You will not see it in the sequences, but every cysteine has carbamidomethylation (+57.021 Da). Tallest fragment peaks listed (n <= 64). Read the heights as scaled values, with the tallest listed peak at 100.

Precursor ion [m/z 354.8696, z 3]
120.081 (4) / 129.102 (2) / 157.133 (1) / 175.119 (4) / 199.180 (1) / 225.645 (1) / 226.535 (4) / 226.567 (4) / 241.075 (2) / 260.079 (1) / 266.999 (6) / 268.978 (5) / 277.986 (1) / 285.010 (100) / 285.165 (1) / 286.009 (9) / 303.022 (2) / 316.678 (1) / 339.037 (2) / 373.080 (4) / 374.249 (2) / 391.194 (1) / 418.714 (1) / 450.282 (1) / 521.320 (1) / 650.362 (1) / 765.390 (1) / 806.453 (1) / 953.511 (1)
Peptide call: LLADEFAKR
Conf.: probable
PTMs: none
Formula: C48H79N13O14
Precursor mass error: +0.0 ppm
Intensity explained: 11%
Backbone bonds with an ion: 6 of 8
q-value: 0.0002
Protein: Dienelactone hydrolase domain-containing protein (FOMPIDRAFT_1023341, S8E8A5)
Residues: 56-64
Precursor neutral mass: 1061.587 Da
Residues the ladder does not order: A7-K8
Matched peaks: {"175.12": "y1", "374.25": "y3", "521.32": "y4", "650.36": "y5", "765.39": "y6", "418.71": "y7(2+)", "316.68": "y5-H2O(2+)", "199.18": "a2", "120.08": "imm. F"}

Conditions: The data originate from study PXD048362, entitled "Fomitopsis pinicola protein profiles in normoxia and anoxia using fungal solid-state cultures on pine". Sample source (organism): Fomitopsis pinicola. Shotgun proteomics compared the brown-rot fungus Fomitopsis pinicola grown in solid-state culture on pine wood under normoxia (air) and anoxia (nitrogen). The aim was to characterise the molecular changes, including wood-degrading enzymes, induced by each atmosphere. Proteins were digested with trypsin. The instrument in this experiment was Orbitrap Exploris 480.